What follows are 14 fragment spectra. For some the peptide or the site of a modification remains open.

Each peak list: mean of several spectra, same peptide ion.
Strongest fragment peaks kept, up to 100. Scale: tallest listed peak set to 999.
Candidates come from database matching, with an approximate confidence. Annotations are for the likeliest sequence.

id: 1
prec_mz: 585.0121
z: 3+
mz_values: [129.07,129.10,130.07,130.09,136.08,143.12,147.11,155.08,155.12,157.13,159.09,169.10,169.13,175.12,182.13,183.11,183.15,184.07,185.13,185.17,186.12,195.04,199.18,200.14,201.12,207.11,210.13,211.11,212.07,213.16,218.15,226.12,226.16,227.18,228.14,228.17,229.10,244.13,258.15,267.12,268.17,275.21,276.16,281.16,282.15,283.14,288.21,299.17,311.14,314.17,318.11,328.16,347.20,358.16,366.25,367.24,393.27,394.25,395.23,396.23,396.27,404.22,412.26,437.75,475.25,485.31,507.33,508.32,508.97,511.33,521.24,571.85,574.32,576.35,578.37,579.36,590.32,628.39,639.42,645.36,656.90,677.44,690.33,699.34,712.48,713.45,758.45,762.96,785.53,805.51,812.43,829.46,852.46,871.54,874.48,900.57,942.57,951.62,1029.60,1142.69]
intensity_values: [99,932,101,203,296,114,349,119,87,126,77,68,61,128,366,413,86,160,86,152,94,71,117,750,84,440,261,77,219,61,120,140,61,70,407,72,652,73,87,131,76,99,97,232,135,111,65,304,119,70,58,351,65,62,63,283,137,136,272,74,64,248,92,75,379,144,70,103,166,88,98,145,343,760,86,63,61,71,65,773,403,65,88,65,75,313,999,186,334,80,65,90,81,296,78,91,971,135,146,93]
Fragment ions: 147.11 (y1 +K) | 275.21 (y2 +K) | 785.53 (y7) | 393.27 (y7 2+) | 900.57 (y8 +D) | 1029.60 (y9 +E) | 1142.69 (y10 +L) | 571.85 (y10 2+) | 628.39 (y11 2+ +L) | 656.90 (y12 2+ +G) | 713.45 (y13 2+ +I) | 229.10 (b2 +NN) | 328.16 (b3 +V) | 129.10 (y1-H2O) | 130.09 (y1-NH3) | 212.07 (b2-NH3) | 311.14 (b3-NH3) | 358.16 (int LED) | 412.26 (int PKSV) | 511.33 (int PKSVV) | 639.42 (int PKSVVK)
Candidate: NNVIGLLEDPKSVVKK (almost certain)
Backbone bonds with an ion: 10 of 15; Residues whose order the peaks leave open: P10-V14

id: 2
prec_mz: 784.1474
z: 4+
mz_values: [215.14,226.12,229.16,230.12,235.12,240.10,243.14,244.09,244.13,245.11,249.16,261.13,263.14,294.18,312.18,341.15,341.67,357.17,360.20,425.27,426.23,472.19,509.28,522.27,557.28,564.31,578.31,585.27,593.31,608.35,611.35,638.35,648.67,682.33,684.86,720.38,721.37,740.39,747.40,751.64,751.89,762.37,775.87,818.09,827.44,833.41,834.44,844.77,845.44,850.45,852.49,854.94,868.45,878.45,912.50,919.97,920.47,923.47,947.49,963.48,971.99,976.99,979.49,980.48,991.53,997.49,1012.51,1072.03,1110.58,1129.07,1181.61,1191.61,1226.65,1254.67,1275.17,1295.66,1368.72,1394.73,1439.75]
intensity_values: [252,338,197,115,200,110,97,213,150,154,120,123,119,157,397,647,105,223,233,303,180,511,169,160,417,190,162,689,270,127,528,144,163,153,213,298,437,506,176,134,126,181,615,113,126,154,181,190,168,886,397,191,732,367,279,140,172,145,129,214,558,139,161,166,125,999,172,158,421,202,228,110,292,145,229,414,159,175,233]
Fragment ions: 312.18 (y2 +HR) | 425.27 (y3 +L) | 611.35 (y4 +W) | 740.39 (y5 +E) | 868.45 (y6 +Q) | 997.49 (y7 +E) | 1110.58 (y8 +L) | 1181.61 (y9 +A) | 1295.66 (y10 +N) | 1394.73 (y11 +V) | 854.94 (y14 2+ +AGW) | 923.47 (y15 2+ +H) | 971.99 (y16 2+ +P) | 1072.03 (y18 2+ +AE) | 1226.65 (y21 2+ +PVL) | 818.09 (y21 3+) | 1275.17 (y22 2+ +P) | 850.45 (y22 3+) | 472.19 (b4) | 585.27 (b5 +L) | 682.33 (b6 +P) | 878.45 (b8 +PV) | 991.53 (b9 +L) | 1191.61 (b11 +AE) | 919.97 (b17 2+) | 976.99 (b18 2+ +N) | 1012.51 (b19 2+ +A) | 979.49 (y7-H2O) | 980.48 (y7-NH3) | 963.48 (y16-NH3 2+) | 557.28 (a5) | 215.14 (int LE-CO) | 226.12 (int PQ) | 235.12 (int PH) | 243.14 (int LE) | 244.09 (int QD) | 294.18 (int PPV) | 341.15 (int PQD) | 920.47 (b17 2+ isotope)
Candidate: MPQDLPPVLAEPHAGWVNALEQEWLHR (almost certain)
Backbone bonds with an ion: 18 of 26; Residues whose order the peaks leave open: M1-D4, P7-V8, A10-E11, A14-W16, H26-R27

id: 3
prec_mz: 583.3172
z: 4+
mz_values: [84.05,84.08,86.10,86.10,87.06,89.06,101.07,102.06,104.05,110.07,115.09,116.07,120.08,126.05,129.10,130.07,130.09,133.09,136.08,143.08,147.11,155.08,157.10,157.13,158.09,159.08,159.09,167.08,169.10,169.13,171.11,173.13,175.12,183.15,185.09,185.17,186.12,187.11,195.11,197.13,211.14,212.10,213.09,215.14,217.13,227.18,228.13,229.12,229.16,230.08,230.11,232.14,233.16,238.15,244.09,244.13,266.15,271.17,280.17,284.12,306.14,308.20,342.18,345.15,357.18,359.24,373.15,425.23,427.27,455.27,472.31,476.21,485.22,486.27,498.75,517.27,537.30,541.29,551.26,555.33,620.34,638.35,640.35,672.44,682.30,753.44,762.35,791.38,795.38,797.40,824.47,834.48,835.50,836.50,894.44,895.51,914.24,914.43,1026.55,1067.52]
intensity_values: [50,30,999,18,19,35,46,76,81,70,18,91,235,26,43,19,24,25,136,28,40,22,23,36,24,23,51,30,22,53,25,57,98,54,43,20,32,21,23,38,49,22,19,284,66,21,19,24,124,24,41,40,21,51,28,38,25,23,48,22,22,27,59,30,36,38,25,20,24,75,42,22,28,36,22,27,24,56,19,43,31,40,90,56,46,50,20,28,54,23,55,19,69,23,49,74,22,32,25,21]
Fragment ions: 175.12 (y1 +R) | 541.29 (y4 +TQH) | 640.35 (y5 +V) | 753.44 (y6 +I) | 824.47 (y7 +A) | 895.51 (y8 +A) | 1026.55 (y9 +M) | 230.08 (b2 +N(deam)N) | 551.26 (b5 +IAH) | 682.30 (b6 +M) | 795.38 (b7 +L) | 894.44 (b8 +V) | 158.09 (y1-NH3) | 212.10 (y3-NH3 2+) | 84.05 (imm. Q-NH3) | 86.10 (imm. L/I) | 87.06 (imm. N) | 101.07 (imm. Q) | 104.05 (imm. M) | 110.07 (imm. H)
Candidate: N(deam)NIAHMLVLPSLMAAIVTQHR (more likely than not) or NN(deam)IAHMLVLPSLMAAIVTQHR (less likely)

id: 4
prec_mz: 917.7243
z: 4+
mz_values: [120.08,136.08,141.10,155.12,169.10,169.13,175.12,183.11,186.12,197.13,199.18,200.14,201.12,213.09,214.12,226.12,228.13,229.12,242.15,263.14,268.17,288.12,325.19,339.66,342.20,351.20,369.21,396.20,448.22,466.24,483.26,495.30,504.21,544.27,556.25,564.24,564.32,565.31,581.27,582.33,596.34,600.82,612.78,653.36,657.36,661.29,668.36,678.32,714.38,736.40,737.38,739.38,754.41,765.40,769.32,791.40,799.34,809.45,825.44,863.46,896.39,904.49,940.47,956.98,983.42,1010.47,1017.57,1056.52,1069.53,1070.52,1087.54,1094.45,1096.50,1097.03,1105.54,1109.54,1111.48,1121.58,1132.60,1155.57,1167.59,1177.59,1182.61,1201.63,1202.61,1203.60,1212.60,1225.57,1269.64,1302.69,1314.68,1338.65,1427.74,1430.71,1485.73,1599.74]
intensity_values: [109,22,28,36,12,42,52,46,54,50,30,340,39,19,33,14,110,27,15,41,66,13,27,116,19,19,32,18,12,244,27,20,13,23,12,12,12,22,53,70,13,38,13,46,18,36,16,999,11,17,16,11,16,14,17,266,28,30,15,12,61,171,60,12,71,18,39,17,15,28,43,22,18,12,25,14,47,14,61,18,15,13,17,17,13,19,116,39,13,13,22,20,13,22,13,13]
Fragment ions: 175.12 (y1 +R) | 466.24 (y3 +YQ) | 581.27 (y4 +D) | 678.32 (y5 +P) | 339.66 (y5 2+) | 791.40 (y6 +I) | 396.20 (y6 2+) | 904.49 (y7 +L) | 1017.57 (y8 +I) | 1132.60 (y9 +D) | 956.98 (y16 2+) | 228.13 (b2 +NI) | 325.19 (b3 +P) | 596.34 (b6 +VAT) | 809.45 (b8 +NV) | 1167.59 (b12) | 1314.68 (b13 +F) | 1427.74 (b14 +I) | 564.24 (y4-NH3) | 661.29 (y5-NH3) | 863.46 (b9-NH3) | 200.14 (a2) | 169.13 (int PV-CO) | 186.12 (int NV-CO) | 197.13 (int PV) | 201.12 (int DI-CO) | 213.09 (int PD) | 214.12 (int NV) | 229.12 (int DI) | 242.15 (int IQ) | 268.17 (int PVA) | 288.12 (int TAD) | 342.20 (int DIL) | 369.21 (int PVAT) | 483.26 (int PVATN) | 504.21 (int PDYQ) | 582.33 (int PVATNV) | 120.08 (imm. F) | 136.08 (imm. Y)
Candidate: NIPVATNVATADFIIQSPHFNDAVDILIPDYQR (almost certain)
Backbone bonds with an ion: 16 of 32; Residues whose order the peaks leave open: N1-I2, V4-T6, N7-V8, A9-D12, I15-S17, P18-V24, Y31-Q32

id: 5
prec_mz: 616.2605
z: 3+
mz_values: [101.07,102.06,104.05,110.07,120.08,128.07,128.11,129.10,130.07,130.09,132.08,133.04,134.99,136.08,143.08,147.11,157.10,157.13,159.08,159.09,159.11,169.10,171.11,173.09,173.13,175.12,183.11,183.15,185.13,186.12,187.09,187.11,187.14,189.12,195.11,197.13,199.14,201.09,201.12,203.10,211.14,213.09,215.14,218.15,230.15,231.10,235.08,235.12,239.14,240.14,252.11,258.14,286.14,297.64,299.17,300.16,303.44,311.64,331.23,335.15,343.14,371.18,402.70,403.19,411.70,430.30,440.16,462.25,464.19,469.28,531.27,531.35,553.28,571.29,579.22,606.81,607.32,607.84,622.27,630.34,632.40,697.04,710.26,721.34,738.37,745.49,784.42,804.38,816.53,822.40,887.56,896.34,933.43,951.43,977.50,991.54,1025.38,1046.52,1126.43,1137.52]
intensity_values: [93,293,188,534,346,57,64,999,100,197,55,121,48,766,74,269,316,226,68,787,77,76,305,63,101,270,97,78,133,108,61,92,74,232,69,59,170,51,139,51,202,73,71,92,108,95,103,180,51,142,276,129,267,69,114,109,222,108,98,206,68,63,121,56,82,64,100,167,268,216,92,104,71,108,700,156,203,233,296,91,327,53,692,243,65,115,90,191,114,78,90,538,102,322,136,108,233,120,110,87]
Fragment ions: 175.12 (y1 +R) | 335.15 (y2 +C(cam)) | 464.19 (y3 +E) | 579.22 (y4 +D) | 710.26 (y5 +M) | 896.34 (y6 +W) | 1025.38 (y7 +E) | 1126.43 (y8 +T) | 252.11 (b2 +NH) | 462.25 (b4 +PI) | 622.27 (b5 +C(cam)) | 311.64 (b5 2+) | 721.34 (b6 +V) | 822.40 (b7 +T) | 411.70 (b7 2+) | 951.43 (b8 +E) | 1137.52 (b9 +W) | 440.16 (y6-NH3 2+) | 235.08 (b2-NH3) | 804.38 (b7-H2O) | 402.70 (b7-H2O 2+) | 403.19 (b7-NH3 2+) | 933.43 (b8-H2O) | 371.18 (int PIC(cam)) | 571.29 (int PIC(cam)VT) | 102.06 (imm. E) | 104.05 (imm. M) | 110.07 (imm. H) | 133.04 (imm. C(cam)) | 159.09 (imm. W)
Candidate: NHPIC(cam)VTEWMDEC(cam)R (almost certain)
Backbone bonds with an ion: 11 of 13; Residues whose order the peaks leave open: N1-H2, P3-I4

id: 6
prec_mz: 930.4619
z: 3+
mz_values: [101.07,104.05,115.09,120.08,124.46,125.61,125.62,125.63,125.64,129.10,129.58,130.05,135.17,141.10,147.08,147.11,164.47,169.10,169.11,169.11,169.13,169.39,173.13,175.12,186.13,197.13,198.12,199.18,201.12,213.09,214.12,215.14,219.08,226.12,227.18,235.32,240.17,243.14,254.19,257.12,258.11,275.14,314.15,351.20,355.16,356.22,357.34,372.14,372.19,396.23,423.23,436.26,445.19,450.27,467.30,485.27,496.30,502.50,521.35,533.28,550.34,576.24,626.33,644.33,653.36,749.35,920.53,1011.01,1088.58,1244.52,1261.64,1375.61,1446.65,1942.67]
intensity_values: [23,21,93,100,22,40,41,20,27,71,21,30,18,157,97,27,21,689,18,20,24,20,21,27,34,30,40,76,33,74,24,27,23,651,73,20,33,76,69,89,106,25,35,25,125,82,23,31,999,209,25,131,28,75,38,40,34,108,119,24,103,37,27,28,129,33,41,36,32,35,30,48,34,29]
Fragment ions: 147.08 (y1 +Q) | 275.14 (y2 +Q) | 372.19 (y3 +P) | 485.27 (y4 +I) | 653.36 (y6 +PA) | 920.53 (y9 +PAV) | 219.08 (b2 +MS) | 576.24 (b5 +LED) | 1244.52 (b11) | 1375.61 (b12 +M) | 130.05 (y1-NH3) | 257.12 (y2-H2O) | 258.11 (y2-NH3) | 355.16 (y3-NH3) | 314.15 (b3-H2O) | 396.23 (int PALN) | 436.26 (int PAVPA) | 445.19 (int SLED) | 101.07 (imm. Q) | 104.05 (imm. M) | 120.08 (imm. F)
Candidate: MSLEDFVGM(ox)FAMPALNVPAVPAIPQQ (more likely than not) or MSLEDFVGMFAM(ox)PALNVPAVPAIPQQ (less likely)

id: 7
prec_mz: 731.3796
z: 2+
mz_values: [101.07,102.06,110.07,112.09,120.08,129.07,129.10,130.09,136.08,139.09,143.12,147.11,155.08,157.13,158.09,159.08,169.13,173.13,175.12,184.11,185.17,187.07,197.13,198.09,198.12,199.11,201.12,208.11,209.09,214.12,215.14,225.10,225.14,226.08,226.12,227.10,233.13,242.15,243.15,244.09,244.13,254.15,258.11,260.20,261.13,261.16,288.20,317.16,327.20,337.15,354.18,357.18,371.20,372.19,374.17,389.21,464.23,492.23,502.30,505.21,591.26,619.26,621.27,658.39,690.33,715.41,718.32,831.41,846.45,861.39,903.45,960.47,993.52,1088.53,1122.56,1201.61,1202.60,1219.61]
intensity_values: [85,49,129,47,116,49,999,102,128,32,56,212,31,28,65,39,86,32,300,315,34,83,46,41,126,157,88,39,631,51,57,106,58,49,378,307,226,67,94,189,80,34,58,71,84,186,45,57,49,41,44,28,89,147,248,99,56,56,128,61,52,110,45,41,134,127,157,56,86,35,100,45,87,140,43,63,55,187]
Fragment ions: 147.11 (y1 +K) | 261.16 (y2 +N) | 389.21 (y3 +Q) | 502.30 (y4 +I) | 658.39 (y6 +GV) | 715.41 (y7 +G) | 846.45 (y8 +M) | 993.52 (y9 +F) | 1122.56 (y10 +E) | 1219.61 (y11 +P) | 243.15 (b2 +NK) | 861.39 (b8) | 960.47 (b9 +V) | 1201.61 (b11 +IQ) | 129.10 (y1-H2O) | 130.09 (y1-NH3) | 244.13 (y2-NH3) | 371.20 (y3-H2O) | 372.19 (y3-NH3) | 1202.60 (y11-NH3) | 225.14 (b2-H2O) | 226.12 (b2-NH3) | 214.12 (int GGV) | 327.20 (int GGVI) | 374.17 (int PEF) | 505.21 (int PEFM) | 619.26 (int PEFMGG) | 101.07 (imm. Q) | 102.06 (imm. E) | 120.08 (imm. F)
Candidate: NKPEFMGGVIQNK (almost certain)
Backbone bonds with an ion: 11 of 12; Residues whose order the peaks leave open: N1-K2

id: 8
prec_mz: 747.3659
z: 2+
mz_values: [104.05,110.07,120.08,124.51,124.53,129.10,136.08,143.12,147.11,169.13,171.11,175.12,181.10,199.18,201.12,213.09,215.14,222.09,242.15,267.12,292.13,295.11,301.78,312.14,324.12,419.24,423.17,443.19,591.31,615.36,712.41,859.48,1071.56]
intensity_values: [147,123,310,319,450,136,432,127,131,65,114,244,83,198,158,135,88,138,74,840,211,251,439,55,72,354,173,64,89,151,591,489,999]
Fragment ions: 175.12 (y1 +R) | 419.24 (y3 +PF) | 615.36 (y5 +PV) | 712.41 (y6 +P) | 859.48 (y7 +F) | 1071.56 (y9 +PD) | 295.11 (b2 +MY) | 423.17 (b3 +Q) | 591.31 (y10-H2O 2+) | 267.12 (a2) | 213.09 (int PD) | 292.13 (int YQ) | 104.05 (imm. M) | 120.08 (imm. F) | 136.08 (imm. Y)
Candidate: MYQPDFPPVPFR (almost certain)
Backbone bonds with an ion: 7 of 11; Residues whose order the peaks leave open: M1-Y2, P4-D5, P8-V9, P10-F11

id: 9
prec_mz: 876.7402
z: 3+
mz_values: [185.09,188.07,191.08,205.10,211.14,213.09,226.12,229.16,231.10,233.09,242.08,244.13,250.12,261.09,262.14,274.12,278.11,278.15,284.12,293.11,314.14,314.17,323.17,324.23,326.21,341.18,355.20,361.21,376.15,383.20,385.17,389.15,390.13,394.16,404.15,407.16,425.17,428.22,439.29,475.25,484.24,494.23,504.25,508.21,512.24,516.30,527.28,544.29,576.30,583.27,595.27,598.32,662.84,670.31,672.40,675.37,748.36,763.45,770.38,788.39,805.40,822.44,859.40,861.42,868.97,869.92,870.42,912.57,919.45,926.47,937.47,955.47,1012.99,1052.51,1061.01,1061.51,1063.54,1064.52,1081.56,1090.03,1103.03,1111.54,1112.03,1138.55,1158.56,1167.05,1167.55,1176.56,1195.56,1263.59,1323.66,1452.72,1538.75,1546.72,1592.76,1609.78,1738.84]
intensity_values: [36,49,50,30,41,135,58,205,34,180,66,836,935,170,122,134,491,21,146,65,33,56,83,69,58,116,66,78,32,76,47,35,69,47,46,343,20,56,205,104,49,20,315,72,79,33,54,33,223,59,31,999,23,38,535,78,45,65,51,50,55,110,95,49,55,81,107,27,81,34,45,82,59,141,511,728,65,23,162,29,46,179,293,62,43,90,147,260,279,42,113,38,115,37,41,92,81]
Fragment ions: 262.14 (y2 +DK) | 361.21 (y3 +V) | 475.25 (y4 +N) | 576.30 (y5 +T) | 675.37 (y6 +V) | 822.44 (y7 +F) | 937.47 (y8 +D) | 1138.55 (y10 +SN) | 1195.56 (y11 +G) | 1323.66 (y12 +K) | 1538.75 (y14 +SQ) | 1609.78 (y15 +A) | 805.40 (y15 2+) | 1738.84 (y16 +E) | 869.92 (y16 2+) | 919.45 (y17 2+ +V) | 1061.01 (y20 2+ +PDA) | 1111.54 (y21 2+ +T) | 278.11 (b2 +NY) | 407.16 (b3 +E) | 508.21 (b4 +T) | 244.13 (y2-H2O) | 1592.76 (y15-NH3) | 861.42 (y16-NH3 2+) | 1052.51 (y20-NH3 2+) | 1103.03 (y21-NH3 2+) | 1167.05 (y22-H2O 2+) | 1167.55 (y22-NH3 2+) | 261.09 (b2-NH3) | 389.15 (b3-H2O) | 390.13 (b3-NH3) | 250.12 (a2) | 185.09 (int PD-CO) | 213.09 (int PD) | 231.10 (int ET) | 284.12 (int PDA) | 293.11 (int YE) | 314.14 (int TPD) | 376.15 (int YET-H2O) | 383.20 (int PDAV) | 385.17 (int TPDA) | 394.16 (int YET) | 512.24 (int PDAVE) | 583.27 (int PDAVEA) | 870.42 (y16 2+ isotope) | 1061.51 (y20 2+ isotope) | 1112.03 (y21 2+ isotope)
Candidate: NYETPDAVEASQKGSNDFVTNVDK (almost certain)
Backbone bonds with an ion: 17 of 23; Residues whose order the peaks leave open: N1-Y2, P5-A7, S11-Q12, S15-N16, D23-K24

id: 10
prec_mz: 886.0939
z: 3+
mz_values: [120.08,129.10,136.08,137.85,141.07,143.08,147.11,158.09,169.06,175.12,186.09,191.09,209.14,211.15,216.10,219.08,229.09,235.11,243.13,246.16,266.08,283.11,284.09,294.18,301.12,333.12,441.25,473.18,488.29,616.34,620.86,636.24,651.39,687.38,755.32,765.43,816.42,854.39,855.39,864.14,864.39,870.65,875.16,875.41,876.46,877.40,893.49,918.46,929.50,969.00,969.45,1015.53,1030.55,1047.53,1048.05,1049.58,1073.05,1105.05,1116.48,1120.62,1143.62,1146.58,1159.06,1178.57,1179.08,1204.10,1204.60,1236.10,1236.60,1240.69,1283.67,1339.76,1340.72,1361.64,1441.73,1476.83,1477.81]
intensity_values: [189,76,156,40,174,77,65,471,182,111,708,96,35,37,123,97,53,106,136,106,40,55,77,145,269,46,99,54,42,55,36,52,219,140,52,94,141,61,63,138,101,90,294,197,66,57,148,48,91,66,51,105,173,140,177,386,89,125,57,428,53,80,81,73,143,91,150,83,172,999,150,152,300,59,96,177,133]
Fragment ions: 175.12 (y1 +R) | 246.16 (y2 +A) | 488.29 (y4 +LE) | 616.34 (y5 +Q) | 687.38 (y6 +A) | 816.42 (y7 +E) | 929.50 (y8 +L) | 1030.55 (y9 +T) | 1240.69 (y11 +PL) | 620.86 (y11 2+) | 1339.76 (y12 +V) | 1476.83 (y13 +H) | 1047.53 (y19 2+) | 1105.05 (y20 2+ +D) | 1178.57 (y21 2+ +F) | 1236.10 (y22 2+ +D) | 186.09 (b2 +NA) | 301.12 (b3 +D) | 864.39 (b16 2+) | 1015.53 (y19-CH4SO 2+) | 1073.05 (y20-CH4SO 2+) | 1146.58 (y21-CH4SO 2+) | 1204.10 (y22-CH4SO 2+) | 169.06 (b2-NH3) | 283.11 (b3-H2O) | 284.09 (b3-NH3) | 1116.48 (b11-CH4SO) | 855.39 (b16-H2O 2+) | 158.09 (a2) | 191.09 (int M(ox)A-CO) | 211.15 (int PL) | 219.08 (int M(ox)A) | 243.13 (int LE) | 120.08 (imm. F) | 1048.05 (y19 2+ isotope) | 1179.08 (y21 2+ isotope) | 1204.60 (y22-CH4SO 2+ isotope) | 1236.60 (y22 2+ isotope) | 1477.81 (y13 isotope)
Candidate: NADFDGDQM(ox)AVHVPLTLEAQLEAR (almost certain)
Backbone bonds with an ion: 15 of 23; Residues whose order the peaks leave open: N1-A2, G6-V11, P14-L15, L21-E22

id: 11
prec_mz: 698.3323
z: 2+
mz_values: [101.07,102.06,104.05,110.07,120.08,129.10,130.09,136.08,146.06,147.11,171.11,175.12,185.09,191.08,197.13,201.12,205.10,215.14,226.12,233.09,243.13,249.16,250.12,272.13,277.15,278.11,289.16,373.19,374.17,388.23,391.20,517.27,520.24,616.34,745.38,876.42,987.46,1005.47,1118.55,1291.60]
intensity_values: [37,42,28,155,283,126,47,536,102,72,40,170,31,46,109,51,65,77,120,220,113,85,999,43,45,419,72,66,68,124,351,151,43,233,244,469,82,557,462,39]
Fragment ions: 175.12 (y1 +R) | 289.16 (y2 +N) | 388.23 (y3 +V) | 517.27 (y4 +E) | 616.34 (y5 +V) | 745.38 (y6 +E) | 876.42 (y7 +M) | 1005.47 (y8 +E) | 1118.55 (y9 +L) | 278.11 (b2 +NY) | 391.20 (b3 +L) | 520.24 (b4 +E) | 272.13 (y2-NH3) | 987.46 (y8-H2O) | 374.17 (b3-NH3) | 250.12 (a2) | 215.14 (int LE-CO) | 243.13 (int LE) | 249.16 (int YL-CO) | 277.15 (int YL) | 102.06 (imm. E) | 104.05 (imm. M) | 136.08 (imm. Y)
Candidate: NYLEMEVEVNR (almost certain)
Backbone bonds with an ion: 9 of 10; Residues whose order the peaks leave open: N1-Y2

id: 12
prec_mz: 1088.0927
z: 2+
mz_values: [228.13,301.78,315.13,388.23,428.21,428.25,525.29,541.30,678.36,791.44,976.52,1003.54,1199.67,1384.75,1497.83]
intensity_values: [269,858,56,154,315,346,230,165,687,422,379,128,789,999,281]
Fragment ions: 388.23 (y4) | 525.29 (y5 +H) | 1003.54 (y9) | 1199.67 (y11 +PV) | 1384.75 (y13 +GQ) | 1497.83 (y14 +I) | 228.13 (b2 +NL) | 428.21 (b4 +AE) | 541.30 (b5 +L) | 678.36 (b6 +H) | 791.44 (b7 +I) | 976.52 (b9 +GQ)
Candidate: NLAELHIGQPVVHLEHGVGR (highly likely)
Backbone bonds with an ion: 9 of 19; Residues whose order the peaks leave open: N1-L2, A3-E4, G8-Q9, P10-V11, V12-E15, G17-R20

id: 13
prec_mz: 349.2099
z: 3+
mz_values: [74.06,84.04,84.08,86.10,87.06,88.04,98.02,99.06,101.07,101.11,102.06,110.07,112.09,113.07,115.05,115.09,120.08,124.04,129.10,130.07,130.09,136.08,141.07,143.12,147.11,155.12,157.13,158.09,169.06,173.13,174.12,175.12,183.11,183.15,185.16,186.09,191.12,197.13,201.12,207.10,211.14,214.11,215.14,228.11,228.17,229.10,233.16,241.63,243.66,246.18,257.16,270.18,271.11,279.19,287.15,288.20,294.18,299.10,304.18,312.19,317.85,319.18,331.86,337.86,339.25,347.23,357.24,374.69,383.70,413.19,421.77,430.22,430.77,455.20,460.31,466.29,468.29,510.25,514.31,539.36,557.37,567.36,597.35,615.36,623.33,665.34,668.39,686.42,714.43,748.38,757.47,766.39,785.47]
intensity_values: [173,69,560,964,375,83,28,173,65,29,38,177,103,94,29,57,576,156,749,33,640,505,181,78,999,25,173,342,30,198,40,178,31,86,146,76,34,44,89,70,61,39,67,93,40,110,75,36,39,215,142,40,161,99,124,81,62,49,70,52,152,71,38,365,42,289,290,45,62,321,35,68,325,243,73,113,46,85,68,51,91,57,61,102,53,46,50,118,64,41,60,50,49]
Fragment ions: 147.11 (y1 +K) | 74.06 (y1 2+) | 246.18 (y2 +V) | 347.23 (y3 +T) | 174.12 (y3 2+) | 460.31 (y4 +L) | 557.37 (y5 +P) | 279.19 (y5 2+) | 357.24 (y6 2+ +R) | 430.77 (y7 2+ +F) | 466.29 (y8 2+ +A) | 186.09 (b2 +NA) | 129.10 (y1-H2O) | 130.09 (y1-NH3) | 228.17 (y2-H2O) | 270.18 (y5-H2O 2+) | 421.77 (y7-H2O 2+) | 169.06 (b2-NH3) | 87.06 (a1) | 158.09 (a2) | 173.13 (int TV-CO) | 183.11 (int TV-H2O) | 183.15 (int PL-CO) | 197.13 (int LT-H2O) | 201.12 (int TV) | 211.14 (int PL) | 215.14 (int LT) | 294.18 (int PLT-H2O) | 304.18 (int FR) | 312.19 (int PLT) | 468.29 (int RPLT) | 514.31 (int FRPL) | 84.08 (imm. K-NH3) | 86.10 (imm. L/I) | 101.11 (imm. K) | 112.09 (imm. R-NH3) | 120.08 (imm. F)
Candidate: NAFRPLTVK (almost certain)
Backbone bonds with an ion: 8 of 8; Residues whose order the peaks leave open: none

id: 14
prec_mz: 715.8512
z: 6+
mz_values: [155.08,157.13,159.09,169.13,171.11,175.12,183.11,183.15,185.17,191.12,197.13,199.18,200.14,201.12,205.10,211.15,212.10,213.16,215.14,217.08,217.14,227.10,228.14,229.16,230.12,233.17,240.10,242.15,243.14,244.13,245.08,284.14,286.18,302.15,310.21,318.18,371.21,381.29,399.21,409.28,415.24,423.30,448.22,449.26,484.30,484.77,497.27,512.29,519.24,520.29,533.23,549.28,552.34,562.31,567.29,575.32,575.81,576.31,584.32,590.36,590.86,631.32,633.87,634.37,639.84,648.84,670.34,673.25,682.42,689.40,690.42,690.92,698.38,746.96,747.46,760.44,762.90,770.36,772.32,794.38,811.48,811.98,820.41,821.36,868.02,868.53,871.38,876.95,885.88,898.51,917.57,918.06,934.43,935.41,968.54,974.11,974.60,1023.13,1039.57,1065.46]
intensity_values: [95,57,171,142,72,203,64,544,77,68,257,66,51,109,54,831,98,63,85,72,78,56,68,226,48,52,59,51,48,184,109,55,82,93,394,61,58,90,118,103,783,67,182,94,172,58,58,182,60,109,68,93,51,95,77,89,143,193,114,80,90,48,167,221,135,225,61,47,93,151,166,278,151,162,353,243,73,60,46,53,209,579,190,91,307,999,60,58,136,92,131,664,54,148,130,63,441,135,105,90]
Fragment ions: 175.12 (y1 +R) | 448.22 (y4 +GSE) | 576.31 (y5 +K) | 689.40 (y6 +L) | 760.44 (y7 +A) | 449.26 (y8 2+ +H) | 968.54 (y9 +A) | 484.77 (y9 2+) | 1039.57 (y10 +A) | 520.29 (y10 2+) | 584.32 (y11 2+ +Q) | 648.84 (y12 2+ +E) | 698.38 (y13 2+ +V) | 762.90 (y14 2+ +E) | 820.41 (y15 2+ +D) | 876.95 (y16 2+ +L) | 673.25 (b6) | 772.32 (b7 +V) | 871.38 (b8 +V) | 1065.46 (b10 +GH) | 533.23 (b10 2+) | 821.36 (b14 2+) | 885.88 (b15 2+ +E) | 935.41 (b16 2+ +V) | 575.32 (y11-H2O 2+) | 575.81 (y11-NH3 2+) | 639.84 (y12-H2O 2+) | 159.09 (imm. W)
Candidate: MSMGHEVVGHWFNEEVKENLALLDEVEQAAHALKGSER (almost certain)
Backbone bonds with an ion: 21 of 37; Residues whose order the peaks leave open: M1-E6, G9-H10, W11-E14, K17-L22, G35-E37

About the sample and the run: organism=Escherichia coli. Fragmentation was done with HCD.